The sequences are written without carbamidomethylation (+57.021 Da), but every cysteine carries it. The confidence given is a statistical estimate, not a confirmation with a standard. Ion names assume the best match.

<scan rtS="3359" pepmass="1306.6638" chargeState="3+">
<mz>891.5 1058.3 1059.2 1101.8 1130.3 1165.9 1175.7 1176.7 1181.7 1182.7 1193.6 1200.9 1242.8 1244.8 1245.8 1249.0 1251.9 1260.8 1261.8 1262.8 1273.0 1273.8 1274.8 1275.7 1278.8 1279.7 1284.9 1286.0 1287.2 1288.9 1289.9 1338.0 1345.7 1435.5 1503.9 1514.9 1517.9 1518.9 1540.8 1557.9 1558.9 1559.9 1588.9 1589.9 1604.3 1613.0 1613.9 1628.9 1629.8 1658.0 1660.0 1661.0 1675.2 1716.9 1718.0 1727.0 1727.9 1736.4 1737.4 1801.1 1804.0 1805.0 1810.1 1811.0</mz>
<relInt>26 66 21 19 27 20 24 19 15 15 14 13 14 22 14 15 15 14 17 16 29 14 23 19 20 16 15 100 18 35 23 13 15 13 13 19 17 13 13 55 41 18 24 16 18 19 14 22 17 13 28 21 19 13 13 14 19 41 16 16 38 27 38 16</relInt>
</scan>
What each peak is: 891.5: y8, 1175.7: y11 +NAV, 1274.8: y12 +V, 1345.7: y13 +A, 1557.9: y15 +PD, 1628.9: y16 +A, 1058.3: y21++, 1101.8: y22++ +S, 1130.3: y23++ +G, 1165.9: y24++ +A, 1251.9: y26++ +TA, 1338.0: y28++ +AT, 1675.2: y34++, 1244.8: b12, 1517.9: b15 +ATT, 1588.9: b16 +A, 1660.0: b17 +A, 1716.9: b18 +G, 1804.0: b19 +S, 1658.0: b34++, 1540.8: y15-NH3, 1727.0: b36-H2O++, 1176.7: y11 iso1, 1245.8: b12 iso1, 1275.7: y12 iso1, 1518.9: b15 iso1, 1558.9: y15 iso1, 1589.9: b16 iso1, 1629.8: y16 iso1, 1661.0: b17 iso1, 1718.0: b18 iso1, 1805.0: b19 iso1
Peptide matches:
1) AKLDAAPSITYLATTAAGSPAGNM(+15.99)APDAVNAVTWGVFPGK (0.90)
Modifications: oxidation on M24
Formula: C175H273N45O55S
Calculated mass: 3916.9669 Da
Mass error: +0.7 ppm
Share of listed intensity explained: 52%
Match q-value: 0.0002
From protein: methylenetetrahydrofolate reductase (NADH) (CHLRE_10g433600v5, A0A2K3DA10)
Residues whose order the peaks leave open: A1-A6, P7-L12, A13-T14, P20-M24, P26-D27, N30-V32, T33-W34, G35-K40

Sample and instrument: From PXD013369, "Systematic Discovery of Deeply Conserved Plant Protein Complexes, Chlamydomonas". Sampled organism(s): Chlamydomonas reinhardtii. Conditions of this sample: run type: fraction series; material: whole cells; fraction: 50. Proteins were cut into peptides with trypsin. Ion dissociation was performed by CID. Fragment masses are of low resolution, good to about 0.5 m/z.